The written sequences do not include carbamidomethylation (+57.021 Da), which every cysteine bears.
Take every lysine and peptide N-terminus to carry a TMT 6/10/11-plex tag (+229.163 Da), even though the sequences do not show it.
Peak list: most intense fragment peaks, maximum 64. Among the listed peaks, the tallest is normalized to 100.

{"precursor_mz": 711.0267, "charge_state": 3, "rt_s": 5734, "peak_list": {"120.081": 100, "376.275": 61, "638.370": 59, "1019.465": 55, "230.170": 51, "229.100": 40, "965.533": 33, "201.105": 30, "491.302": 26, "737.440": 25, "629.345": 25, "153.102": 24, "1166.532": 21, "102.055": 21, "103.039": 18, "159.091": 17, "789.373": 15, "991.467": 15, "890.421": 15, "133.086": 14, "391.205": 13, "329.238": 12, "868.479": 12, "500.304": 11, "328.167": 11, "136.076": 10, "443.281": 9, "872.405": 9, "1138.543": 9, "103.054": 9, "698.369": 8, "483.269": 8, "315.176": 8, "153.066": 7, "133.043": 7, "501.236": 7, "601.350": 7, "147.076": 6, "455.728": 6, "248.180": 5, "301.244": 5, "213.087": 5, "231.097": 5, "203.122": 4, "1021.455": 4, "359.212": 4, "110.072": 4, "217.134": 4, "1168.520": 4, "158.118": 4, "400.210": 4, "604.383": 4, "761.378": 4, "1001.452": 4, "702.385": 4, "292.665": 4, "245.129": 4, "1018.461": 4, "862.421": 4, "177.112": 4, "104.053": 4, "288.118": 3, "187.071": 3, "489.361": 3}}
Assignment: VNGECTEFPMVFDK
Chance of being right: 99%
Modifications: only the fixed ones | Molecular formula: C89[13C]8H149N19[15N]2O28S2 | Intensity explained: 77% | From protein: Major allergen Equ c 1 (Q95182) | Position in protein: 79-92 | Neutral mass: 2130.058 Da | Stretches of unproven order: none
Peak labels: y1+ at 376.275 | y2+ at 491.302 | y3+ at 638.370 | y4+ at 737.440 | y5+ at 868.479 | y6+ at 965.533 | y6++ at 483.269 | b1+ at 329.238 | b2+ at 443.281 | b3+ at 500.304 | b4+ at 629.345 | b5+ at 789.373 | b6+ at 890.421 | b7+ at 1019.465 | b8+ at 1166.532 | b6-H2O+ at 872.405 | b7-H2O+ at 1001.452 | a1+ at 301.244 | a4+ at 601.350 | a5+ at 761.378 | a7+ at 991.467 | a8+ at 1138.543 | int. GE at 187.071 | int. PM-CO at 201.105 | int. TE-H2O at 213.087 | int. FP-CO at 217.134 | int. PM at 229.100 | int. TE at 231.097 | int. FP at 245.129 | int. PMV at 328.167 | Imm-E at 102.055 | Imm-M at 104.053 | Imm-F at 120.081 | Imm-C(cam) at 133.043 | tag ion at 230.170

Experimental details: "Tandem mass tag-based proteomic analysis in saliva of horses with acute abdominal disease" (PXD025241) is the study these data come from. organism=Equus caballus. Peptides were produced with trypsin as the protease. Which instrument? Q Exactive Plus.